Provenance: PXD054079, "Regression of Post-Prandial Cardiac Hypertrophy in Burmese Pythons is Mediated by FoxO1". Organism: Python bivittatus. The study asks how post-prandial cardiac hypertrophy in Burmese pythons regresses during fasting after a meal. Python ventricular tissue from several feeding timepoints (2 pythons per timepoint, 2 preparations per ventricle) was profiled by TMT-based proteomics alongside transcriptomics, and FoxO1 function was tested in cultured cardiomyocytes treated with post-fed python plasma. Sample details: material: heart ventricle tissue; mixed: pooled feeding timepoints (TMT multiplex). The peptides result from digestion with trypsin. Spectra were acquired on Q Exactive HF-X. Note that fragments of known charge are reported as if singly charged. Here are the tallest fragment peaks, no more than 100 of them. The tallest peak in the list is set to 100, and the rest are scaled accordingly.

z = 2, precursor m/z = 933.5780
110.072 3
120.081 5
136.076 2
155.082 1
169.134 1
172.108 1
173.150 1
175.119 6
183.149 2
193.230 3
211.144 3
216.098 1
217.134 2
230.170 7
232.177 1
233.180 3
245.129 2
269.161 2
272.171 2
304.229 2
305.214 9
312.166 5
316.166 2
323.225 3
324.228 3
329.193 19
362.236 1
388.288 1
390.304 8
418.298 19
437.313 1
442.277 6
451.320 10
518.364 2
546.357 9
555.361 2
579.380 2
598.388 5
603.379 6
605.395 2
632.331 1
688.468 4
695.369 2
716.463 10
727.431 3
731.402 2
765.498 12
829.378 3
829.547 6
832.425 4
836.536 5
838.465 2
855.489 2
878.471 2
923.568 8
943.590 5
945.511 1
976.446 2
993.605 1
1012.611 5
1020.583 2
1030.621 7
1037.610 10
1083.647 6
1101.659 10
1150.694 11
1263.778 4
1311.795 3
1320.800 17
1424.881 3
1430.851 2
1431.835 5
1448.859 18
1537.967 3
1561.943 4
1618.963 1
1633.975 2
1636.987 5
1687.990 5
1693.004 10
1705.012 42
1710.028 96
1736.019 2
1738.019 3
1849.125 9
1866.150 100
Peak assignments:
175.119 y1
305.214 tag ion
312.166 y3-NH3
324.228 int PLL
329.193 y3
390.304 a1
418.298 b1
437.313 int PLLL
442.277 y4
518.364 a2
546.357 b2
555.361 y5
603.379 b3
688.468 a4
716.463 b4
765.498 y7
829.547 b5
836.536 y8
923.568 y9
943.590 b6
1012.611 b7-H2O
1020.583 y10-NH3
1030.621 b7
1037.610 y10
1083.647 b8-H2O
1101.659 b8
1150.694 y11
1263.778 y12
1311.795 b10
1320.800 y13
1424.881 b11
1430.851 y14-H2O
1431.835 y14-NH3
1448.859 y14
1537.967 b12
1866.150 p
Proposed peptide: [TMTpro]-LQGLLNSAPLLLPGR, uncertain; or [TMTpro]-LQGILNSAPLLLPGR, outside chance
Neutral mass: 1865.141 Da